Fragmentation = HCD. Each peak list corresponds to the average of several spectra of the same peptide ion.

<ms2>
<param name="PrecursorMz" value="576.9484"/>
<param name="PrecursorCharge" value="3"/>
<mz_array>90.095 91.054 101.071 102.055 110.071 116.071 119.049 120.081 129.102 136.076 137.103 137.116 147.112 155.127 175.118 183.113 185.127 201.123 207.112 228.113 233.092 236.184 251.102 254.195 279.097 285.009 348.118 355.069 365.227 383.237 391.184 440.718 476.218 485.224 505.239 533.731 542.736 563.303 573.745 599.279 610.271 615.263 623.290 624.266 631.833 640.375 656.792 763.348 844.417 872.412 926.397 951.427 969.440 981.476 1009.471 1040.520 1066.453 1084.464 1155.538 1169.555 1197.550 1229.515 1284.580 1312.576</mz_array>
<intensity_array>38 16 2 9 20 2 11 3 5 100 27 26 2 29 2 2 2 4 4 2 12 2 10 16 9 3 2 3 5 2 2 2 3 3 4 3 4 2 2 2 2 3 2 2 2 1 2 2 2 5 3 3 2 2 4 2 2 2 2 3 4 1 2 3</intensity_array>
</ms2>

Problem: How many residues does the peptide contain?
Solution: 15 residues.

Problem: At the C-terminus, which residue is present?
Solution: Lysine, K.

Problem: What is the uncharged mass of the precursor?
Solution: Neutral mass: 1727.823 Da; formula: (m/z − 1.00728) × 3.

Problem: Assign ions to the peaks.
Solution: 102.055 (imm. E) | 110.071 (imm. H) | 120.081 (imm. F) | 136.076 (imm. Y) | 137.116 (y1-H2O) | 155.127 (y1) | 183.113 (TV-H2O internal) | 201.123 (TV internal) | 236.184 (y2-H2O) | 251.102 (a2) | 254.195 (y2) | 279.097 (b2) | 348.118 (b3-H2O) | 365.227 (y3-H2O) | 383.237 (y3) | 563.303 (y10(2+)) | 573.745 (b10(2+)) | 615.263 (b11-H2O(2+)) | 624.266 (b11(2+)) | 631.833 (y11(2+)) | 640.375 (y6) | 1229.515 (b11-H2O)

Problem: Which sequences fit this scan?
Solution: YDSTHGR(+10.01)FDGTVEVK(+8.01) 99%

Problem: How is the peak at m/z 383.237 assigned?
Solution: mz=383.237; ion=y3; description=the last 3 residues (EVK), charge 1+

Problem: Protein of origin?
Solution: Glyceraldehyde-3-phosphate dehydrogenase A (gapA, P0A9B2), residues 47 to 61.